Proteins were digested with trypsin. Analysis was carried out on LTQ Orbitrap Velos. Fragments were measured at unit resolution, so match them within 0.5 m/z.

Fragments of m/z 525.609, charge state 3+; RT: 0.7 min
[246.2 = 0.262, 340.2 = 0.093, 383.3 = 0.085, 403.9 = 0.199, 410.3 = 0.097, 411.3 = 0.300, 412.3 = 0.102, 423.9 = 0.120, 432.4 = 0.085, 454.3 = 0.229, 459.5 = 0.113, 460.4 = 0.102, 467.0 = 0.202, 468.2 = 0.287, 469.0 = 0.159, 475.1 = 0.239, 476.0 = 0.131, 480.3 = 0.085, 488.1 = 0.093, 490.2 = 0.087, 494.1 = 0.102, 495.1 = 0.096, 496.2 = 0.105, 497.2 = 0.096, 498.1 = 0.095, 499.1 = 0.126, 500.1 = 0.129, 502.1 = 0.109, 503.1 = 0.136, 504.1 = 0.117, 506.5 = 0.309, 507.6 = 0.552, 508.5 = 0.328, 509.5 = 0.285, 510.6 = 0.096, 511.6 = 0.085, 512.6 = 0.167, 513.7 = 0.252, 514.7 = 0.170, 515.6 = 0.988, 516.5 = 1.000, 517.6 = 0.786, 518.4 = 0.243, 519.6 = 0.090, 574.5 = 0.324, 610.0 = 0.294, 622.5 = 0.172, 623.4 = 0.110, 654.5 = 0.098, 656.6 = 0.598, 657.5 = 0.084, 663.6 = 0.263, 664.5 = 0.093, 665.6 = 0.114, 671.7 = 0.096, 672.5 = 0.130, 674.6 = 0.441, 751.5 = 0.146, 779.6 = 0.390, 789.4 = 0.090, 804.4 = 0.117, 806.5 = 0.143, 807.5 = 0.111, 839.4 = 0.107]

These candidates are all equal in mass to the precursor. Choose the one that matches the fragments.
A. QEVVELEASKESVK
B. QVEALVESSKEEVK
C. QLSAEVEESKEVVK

Which one? B, QVEALVESSKEEVK. In terms of matched b and y ions, the counts are 4 for A, 10 for B and 3 for C.

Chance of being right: 0.99
Annotation: {"656.6": "b12-H2O 2+", "674.6": "y12 2+", "574.5": "y10 2+", "610.0": "y11 2+", "468.2": "y8 2+", "246.2": "y2", "403.9": "y7 2+", "806.5": "y7", "665.6": "b12 2+ or y12-H2O 2+"}